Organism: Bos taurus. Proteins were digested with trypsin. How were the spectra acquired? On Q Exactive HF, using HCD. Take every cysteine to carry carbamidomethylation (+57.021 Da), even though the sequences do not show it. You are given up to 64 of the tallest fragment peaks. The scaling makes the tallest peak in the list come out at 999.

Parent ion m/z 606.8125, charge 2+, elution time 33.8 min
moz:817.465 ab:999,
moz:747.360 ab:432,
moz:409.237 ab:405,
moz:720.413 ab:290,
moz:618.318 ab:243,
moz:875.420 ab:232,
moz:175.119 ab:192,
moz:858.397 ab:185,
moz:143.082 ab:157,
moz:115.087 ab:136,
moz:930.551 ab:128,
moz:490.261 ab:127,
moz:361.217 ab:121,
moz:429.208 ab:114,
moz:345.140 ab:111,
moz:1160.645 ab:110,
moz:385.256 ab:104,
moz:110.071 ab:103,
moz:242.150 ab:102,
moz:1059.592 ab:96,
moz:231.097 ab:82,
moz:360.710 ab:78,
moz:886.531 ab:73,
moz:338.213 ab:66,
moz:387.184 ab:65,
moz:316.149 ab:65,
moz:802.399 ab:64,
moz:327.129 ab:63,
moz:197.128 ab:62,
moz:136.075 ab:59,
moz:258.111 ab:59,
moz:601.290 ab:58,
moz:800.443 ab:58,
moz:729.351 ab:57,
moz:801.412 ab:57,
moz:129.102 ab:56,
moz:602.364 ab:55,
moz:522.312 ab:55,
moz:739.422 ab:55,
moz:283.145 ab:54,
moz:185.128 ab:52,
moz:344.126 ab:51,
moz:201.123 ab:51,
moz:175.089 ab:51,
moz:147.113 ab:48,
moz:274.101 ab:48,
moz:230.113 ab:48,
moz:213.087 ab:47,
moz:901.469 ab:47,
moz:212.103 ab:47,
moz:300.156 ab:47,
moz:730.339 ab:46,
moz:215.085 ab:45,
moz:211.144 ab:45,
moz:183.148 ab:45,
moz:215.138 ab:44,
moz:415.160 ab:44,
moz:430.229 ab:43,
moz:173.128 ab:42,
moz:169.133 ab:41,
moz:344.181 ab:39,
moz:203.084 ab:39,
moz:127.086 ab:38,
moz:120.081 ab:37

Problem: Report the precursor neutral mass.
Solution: The calculation (m/z − 1.00728) × 2 returns 1211.610 Da.

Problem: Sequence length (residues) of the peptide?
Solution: The peptide is 10 residues long.

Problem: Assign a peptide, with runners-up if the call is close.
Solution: (pyro)-QLLQEQESVR [very strong, 99%]

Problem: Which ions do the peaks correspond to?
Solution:
mz,ion
747.360,y(6)
618.318,y(5)
875.420,y(7)
175.119,y(1)
858.397,y(7)-NH3
490.261,y(4)
361.217,y(3)
429.208,y(7)-H2O^2
316.149,ESV internal
197.128,a(2)
601.290,y(5)-NH3
729.351,y(6)-H2O
730.339,y(6)-NH3
Another precursor seems to contribute: AASDIAMTELPPTHPIR (3+), giving b(2) 143.082, b(3) 230.113, b(4) 345.140, y(3) 385.256, y(4) 522.312, y(6) 720.413, y(7) 817.465, y(8) 930.551, y(9) 1059.592, y(10) 1160.645